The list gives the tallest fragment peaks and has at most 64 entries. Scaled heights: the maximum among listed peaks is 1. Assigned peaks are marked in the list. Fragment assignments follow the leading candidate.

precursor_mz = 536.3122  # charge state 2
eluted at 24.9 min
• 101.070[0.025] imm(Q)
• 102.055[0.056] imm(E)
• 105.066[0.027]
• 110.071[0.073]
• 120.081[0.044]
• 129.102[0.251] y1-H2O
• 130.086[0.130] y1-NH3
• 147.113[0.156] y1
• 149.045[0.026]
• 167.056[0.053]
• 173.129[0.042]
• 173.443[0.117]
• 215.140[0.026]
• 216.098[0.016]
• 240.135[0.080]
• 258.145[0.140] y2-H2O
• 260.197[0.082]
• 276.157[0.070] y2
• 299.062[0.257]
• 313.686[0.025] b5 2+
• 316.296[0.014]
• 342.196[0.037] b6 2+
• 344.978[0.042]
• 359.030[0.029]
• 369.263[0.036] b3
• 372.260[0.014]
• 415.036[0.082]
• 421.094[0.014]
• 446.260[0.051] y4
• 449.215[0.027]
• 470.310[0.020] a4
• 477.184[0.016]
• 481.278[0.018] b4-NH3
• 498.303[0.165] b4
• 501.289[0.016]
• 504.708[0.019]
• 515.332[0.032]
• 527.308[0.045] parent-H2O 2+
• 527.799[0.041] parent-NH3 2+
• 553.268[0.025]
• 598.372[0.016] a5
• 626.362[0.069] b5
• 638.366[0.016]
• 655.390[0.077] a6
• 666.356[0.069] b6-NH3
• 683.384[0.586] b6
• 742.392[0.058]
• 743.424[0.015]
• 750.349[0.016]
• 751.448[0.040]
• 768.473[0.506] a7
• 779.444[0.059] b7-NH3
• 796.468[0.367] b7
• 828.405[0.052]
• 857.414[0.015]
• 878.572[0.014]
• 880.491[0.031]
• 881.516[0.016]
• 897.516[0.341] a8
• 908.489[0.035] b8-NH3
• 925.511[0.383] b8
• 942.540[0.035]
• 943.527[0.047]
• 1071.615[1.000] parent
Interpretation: RVLEQGLEK
Certainty: 99%
Next best: none in contention
PTMs: none; Calculated mass: 1070.6084 Da; Intensity explained: 76%; Cleavages seen: 6 of 8; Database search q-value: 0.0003; Protein's organism: Homo sapiens; Observed mass: 1070.610 Da

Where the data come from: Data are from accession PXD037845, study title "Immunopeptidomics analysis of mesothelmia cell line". In terms of species, the sample is from Homo sapiens. The peptides were measured without protease digestion. Analysis was carried out on Orbitrap Fusion.